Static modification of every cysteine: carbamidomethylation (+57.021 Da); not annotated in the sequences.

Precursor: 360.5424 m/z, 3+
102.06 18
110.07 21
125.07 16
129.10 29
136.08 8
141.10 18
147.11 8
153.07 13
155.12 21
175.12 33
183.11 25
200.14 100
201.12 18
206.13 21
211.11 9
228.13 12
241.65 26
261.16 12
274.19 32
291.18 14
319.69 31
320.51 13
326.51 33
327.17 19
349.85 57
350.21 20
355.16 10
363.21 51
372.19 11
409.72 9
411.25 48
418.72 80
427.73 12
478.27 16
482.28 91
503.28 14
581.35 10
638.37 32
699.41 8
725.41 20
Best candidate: SKYVVIENK
Probability: 80%
Close rivals: none of these - 20%
Neutral mass: 1078.605 Da
Assignments: {"147.11": "y1", "261.16": "y2", "503.28": "y4", "478.27": "b4", "129.10": "y1-H2O", "372.19": "y3-H2O", "102.06": "imm(E)", "136.08": "imm(Y)"}

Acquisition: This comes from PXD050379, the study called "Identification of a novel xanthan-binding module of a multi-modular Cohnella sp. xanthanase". The material is from Cohnella sp. A xanthan-degrading Cohnella sp. isolate from spoiled food thickener was grown on LB, glucose mineral medium or xanthan mineral medium. Culture supernatant secretomes (three biological replicates per medium) were compared by label-free proteomics to find xanthan-induced enzymes, leading to the xanthanase CspXan9 and its novel CBM66 xanthan-binding module. Proteolysis was carried out with trypsin. How were the spectra acquired? On Q Exactive HF, using HCD.